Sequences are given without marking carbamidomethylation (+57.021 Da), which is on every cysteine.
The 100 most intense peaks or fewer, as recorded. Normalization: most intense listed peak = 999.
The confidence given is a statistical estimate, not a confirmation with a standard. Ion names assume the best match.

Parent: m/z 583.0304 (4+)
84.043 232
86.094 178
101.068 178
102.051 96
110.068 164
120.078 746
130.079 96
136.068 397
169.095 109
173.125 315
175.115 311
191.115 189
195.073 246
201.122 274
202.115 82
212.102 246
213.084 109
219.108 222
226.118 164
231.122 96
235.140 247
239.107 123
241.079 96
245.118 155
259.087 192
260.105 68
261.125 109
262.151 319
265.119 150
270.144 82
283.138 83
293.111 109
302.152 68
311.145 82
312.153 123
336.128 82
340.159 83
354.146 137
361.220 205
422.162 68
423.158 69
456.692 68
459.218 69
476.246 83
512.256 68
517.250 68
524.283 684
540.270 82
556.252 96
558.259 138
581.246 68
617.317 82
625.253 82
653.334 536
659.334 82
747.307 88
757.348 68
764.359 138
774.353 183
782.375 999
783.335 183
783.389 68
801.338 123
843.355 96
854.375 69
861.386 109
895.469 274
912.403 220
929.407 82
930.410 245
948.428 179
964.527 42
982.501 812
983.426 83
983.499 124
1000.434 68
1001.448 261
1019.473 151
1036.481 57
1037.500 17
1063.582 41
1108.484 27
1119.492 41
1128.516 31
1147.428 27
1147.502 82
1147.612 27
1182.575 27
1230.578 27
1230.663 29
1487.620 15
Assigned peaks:
782.375  y6
982.501  y8
120.078  imm. F
524.283  y4
653.334  y5
262.151  y2
175.115  y1
201.122  internal-TV
895.469  y7
1001.448  b10-H2O
930.410  b9-H2O
84.043  imm. E-H2O
219.108  b2
361.220  y3
191.115  a2
774.353  b7
948.428  b9
86.094  imm. L/I
245.118  y2-NH3
1019.473  b10
265.119  internal-EY-CO
764.359  y6-H2O
558.259  b5
354.146  internal-HTD
983.499  y8 13C
293.111  internal-EY
861.386  b8
843.355  b8-H2O
340.159  internal-TTH
1147.502  b11
336.128  internal-HTD-H2O
540.270  b5-H2O
659.334  b6
459.218  internal-SLEE
302.152  b3-H2O
422.162  internal-EEY
783.389  y6 13C
1063.582  y9-H2O
1182.575  y10
1230.578  b12-H2O
Proposed peptides: {"FATTHTDSSAQTVSLEEYVSR": 0.99}
Molecular formula: C99H153N27O38
Calculated mass: 2328.0870 Da
Precursor mass error: +2.4 ppm
Residues whose order the peaks leave open: F1-A2, T3-H5, T12-V13

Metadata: Phosphoproteomic-style LC-MS/MS runs of what is probably Klebsiella pneumoniae, with peptides enriched by hydroxy acid-modified metal oxide chromatography (HAMMOC). Runs include enriched samples, a precipitate fraction and a magA-labelled sample set, each in duplicate. Cleavage enzyme: trypsin.